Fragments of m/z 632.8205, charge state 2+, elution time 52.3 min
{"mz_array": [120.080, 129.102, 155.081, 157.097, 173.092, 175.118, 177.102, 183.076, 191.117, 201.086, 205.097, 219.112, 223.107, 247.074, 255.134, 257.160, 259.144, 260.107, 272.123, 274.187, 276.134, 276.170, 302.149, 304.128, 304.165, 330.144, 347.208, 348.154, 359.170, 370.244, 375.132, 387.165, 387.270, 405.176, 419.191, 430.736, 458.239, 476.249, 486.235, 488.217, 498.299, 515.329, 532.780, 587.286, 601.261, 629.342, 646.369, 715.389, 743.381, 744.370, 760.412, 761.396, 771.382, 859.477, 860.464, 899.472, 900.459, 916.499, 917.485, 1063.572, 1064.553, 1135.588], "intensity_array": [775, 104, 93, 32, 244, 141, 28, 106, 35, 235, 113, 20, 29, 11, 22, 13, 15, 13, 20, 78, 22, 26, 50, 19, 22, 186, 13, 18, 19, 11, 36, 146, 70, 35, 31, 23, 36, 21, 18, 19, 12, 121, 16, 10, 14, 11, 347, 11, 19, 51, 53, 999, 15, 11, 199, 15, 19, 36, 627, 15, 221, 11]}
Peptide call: EAFGVN(deam)MQIVR
Est. probability: 0.99
Alternative assignments: -
Chemical formula: C55H89N15O17S; Intensity explained: 91%; Bonds covered: 10 of 10; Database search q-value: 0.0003; Protein: Glycinin G2 (GY2, P04405); Protein positions: 228-238
Assignments:
761.396	y6
120.080	F immonium
917.485	y8
646.369	y5
173.092	a2
201.086	b2
1064.553	y9
860.464	y7
330.144	b3-H2O
387.165	b4-H2O
175.118	y1
515.329	y4
205.097	internal FG
183.076	b2-H2O
129.102	internal GV-CO
274.187	y2
387.270	y3
744.370	y6-NH3
375.132	internal N(deam)MQ
191.117	internal AF-CO
405.176	b4
157.097	internal GV
419.191	internal FGVN(deam)
177.102	internal FG-CO
430.736	y7 2+
276.134	internal AFG
304.165	internal FGV
272.123	internal GVN(deam)
219.112	internal AF
488.217	internal N(deam)MQI
900.459	y8-NH3
348.154	b3
486.235	b5-H2O
532.780	y9 2+
601.261	b6-H2O
257.160	y2-NH3
260.107	internal MQ
498.299	y4-NH3
1135.588	y10
370.244	y3-NH3
247.074	internal N(deam)M
629.342	y5-NH3

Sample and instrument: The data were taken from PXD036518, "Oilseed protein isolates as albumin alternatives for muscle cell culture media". Protease: trypsin. Mass spectrometer Orbitrap Exploris 480, fragmentation HCD.